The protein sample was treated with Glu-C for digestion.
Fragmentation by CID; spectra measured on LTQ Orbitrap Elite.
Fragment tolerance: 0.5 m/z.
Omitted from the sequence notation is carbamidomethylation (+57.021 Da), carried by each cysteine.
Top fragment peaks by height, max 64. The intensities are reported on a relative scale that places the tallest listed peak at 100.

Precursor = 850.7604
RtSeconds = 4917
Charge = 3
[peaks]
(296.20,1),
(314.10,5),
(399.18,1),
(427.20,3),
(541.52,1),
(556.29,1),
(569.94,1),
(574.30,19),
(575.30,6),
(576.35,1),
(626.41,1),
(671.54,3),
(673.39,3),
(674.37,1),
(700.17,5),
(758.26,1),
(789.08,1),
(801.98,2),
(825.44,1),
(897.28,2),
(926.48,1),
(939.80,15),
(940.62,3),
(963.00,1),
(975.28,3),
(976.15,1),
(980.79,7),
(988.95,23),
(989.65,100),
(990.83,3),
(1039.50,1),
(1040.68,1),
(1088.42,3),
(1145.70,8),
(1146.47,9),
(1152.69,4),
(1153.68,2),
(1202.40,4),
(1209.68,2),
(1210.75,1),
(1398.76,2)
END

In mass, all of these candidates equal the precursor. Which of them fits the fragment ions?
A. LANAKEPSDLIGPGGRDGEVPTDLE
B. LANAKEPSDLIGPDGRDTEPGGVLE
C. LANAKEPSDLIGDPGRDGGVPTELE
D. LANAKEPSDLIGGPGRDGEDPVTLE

Answer: A
Count the b and y ions that match: 18 for A, 12 for B, 11 for C and 15 for D.

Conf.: 0.99
Ion assignments:
988.95 b20++
574.30 y5
939.80 b19++
1145.70 b23++
575.30 y5 isotope
700.17 y14++
314.10 b6++
1202.40 b24++
1152.69 b11
673.39 y6
1088.42 b22++
671.54 y13++
801.98 b24+++
1153.68 b11 isotope
1209.68 b12
1398.76 y14
674.37 y6 isotope
1210.75 b12 isotope
926.48 b9